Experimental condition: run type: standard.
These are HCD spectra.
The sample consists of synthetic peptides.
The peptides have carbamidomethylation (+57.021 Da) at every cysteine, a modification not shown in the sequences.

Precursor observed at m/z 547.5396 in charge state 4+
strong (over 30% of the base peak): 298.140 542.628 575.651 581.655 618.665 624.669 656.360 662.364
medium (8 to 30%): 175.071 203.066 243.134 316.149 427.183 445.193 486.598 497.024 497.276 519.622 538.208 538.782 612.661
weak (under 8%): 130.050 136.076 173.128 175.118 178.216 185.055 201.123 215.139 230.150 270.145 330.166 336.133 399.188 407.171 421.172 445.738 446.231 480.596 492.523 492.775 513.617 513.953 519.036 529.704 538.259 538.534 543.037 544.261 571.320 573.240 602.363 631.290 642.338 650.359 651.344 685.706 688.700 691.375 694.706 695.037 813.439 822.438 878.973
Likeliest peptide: DSLEVSVRPGSGISARPSSGTK
Confidence: fairly high
Not ruled out: nothing close
PTMs: none
Chemical formula: C90H155N29O34
Calculated mass: 2186.1291 Da
Matched intensity: 54%
Measured neutral mass: 2186.129 Da
Order not fixed by the main ion series: P9-I13, S14-K22
Interpreted peaks:
173.128: internal SL-CO
175.071: a2
185.055: b2-H2O
201.123: internal SL
203.066: b2
215.139: internal LE-CO
230.150: y2-H2O
243.134: internal LE
298.140: b3-H2O
316.149: b3
330.166: internal SLE
427.183: b4-H2O
445.193: b4
445.738: y9 2+
486.598: y15 3+
497.024: y20 4+
497.276: y20 4+ isotope
519.622: y16 3+
543.037: precursor-H2O 4+
544.261: b5
581.655: y18 3+
624.669: y19 3+
631.290: b6
642.338: y14-H2O 2+
651.344: y14 2+
662.364: y20 3+
691.375: y21 3+
813.439: y17-H2O 2+
822.438: y17 2+